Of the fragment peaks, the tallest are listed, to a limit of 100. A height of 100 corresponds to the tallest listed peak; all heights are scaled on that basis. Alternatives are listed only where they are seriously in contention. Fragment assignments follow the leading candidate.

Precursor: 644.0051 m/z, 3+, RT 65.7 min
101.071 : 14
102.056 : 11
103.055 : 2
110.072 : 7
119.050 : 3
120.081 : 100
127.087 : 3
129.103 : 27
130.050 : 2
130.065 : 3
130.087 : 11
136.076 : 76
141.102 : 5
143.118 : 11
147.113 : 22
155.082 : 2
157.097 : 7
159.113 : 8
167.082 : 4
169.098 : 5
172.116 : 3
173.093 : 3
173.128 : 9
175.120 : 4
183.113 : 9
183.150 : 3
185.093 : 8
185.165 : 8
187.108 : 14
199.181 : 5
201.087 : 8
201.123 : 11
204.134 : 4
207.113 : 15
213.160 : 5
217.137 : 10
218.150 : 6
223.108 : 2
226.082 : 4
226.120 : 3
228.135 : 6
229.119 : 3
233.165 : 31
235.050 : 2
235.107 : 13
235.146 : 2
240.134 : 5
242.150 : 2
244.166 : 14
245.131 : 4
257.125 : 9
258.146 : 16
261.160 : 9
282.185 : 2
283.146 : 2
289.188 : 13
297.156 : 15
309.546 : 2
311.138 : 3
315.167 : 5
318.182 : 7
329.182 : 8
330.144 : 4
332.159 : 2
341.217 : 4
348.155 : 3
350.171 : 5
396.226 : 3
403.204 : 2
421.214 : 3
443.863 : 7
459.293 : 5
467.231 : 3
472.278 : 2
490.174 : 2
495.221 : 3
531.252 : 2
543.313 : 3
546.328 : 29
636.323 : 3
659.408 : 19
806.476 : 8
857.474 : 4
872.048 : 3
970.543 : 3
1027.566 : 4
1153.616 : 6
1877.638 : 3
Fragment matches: 147.113 (y1 +K), 218.150 (y2 +A), 289.188 (y3 +A), 459.293 (y5 +GI), 546.328 (y6 +S), 659.408 (y7 +I), 806.476 (y8 +F), 1153.616 (y11 +PSY), 228.135 (b3 +GAV), 315.167 (b4 +S), 129.103 (y1-H2O), 130.087 (y1-NH3), 201.123 (y2-NH3), 297.156 (b4-H2O), 396.226 (b5-H2O), 101.071 (a2), 157.097 (int(PS-CO)), 159.113 (int(VS-CO)), 167.082 (int(PS-H2O)), 169.098 (int(VS-H2O)), 173.093 (int(AE-CO)), 185.093 (int(PS)), 187.108 (int(VS)), 201.087 (int(AE)), 207.113 (int(YA-CO)), 235.107 (int(YA)), 240.134 (int(AVS-H2O)), 242.150 (int(GIA)), 258.146 (int(AVS)), 283.146 (int(YF-CO)), 311.138 (int(YF)), 329.182 (int(SGIA)), 330.144 (int(PSY-H2O)), 332.159 (int(SVY-H2O)), 348.155 (int(PSY)), 350.171 (int(SVY)), 495.221 (int(PSYF)), 102.056 (imm. E), 120.081 (imm. F), 136.076 (imm. Y)
Peptide: GAVSVYAEPSYFISGIAAK
Probability: 0.99
Monoisotopic mass: 1928.9884 Da
Precursor error: +2.6 ppm
Share of listed intensity explained: 68%
Protein match: Uncharacterized protein (HMPREF9195_00382, A0AA87TFM0)
Protein positions: 303-321
Residues the ladder does not order: G1-V3, V5-E8, P9-Y11, G15-I16
Likely interfering peptide: IFGLNSIADLPK [z=2] - 244.166 (y2), 261.160 (b2), 318.182 (b3), 472.278 (y4), 543.313 (y5), 857.474 (y8)

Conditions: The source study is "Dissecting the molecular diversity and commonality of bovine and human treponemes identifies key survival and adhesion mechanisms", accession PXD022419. Conditions of this sample: material: cell pellet. Digestion of the proteins employed trypsin. Mass spectrometer used: Q Exactive.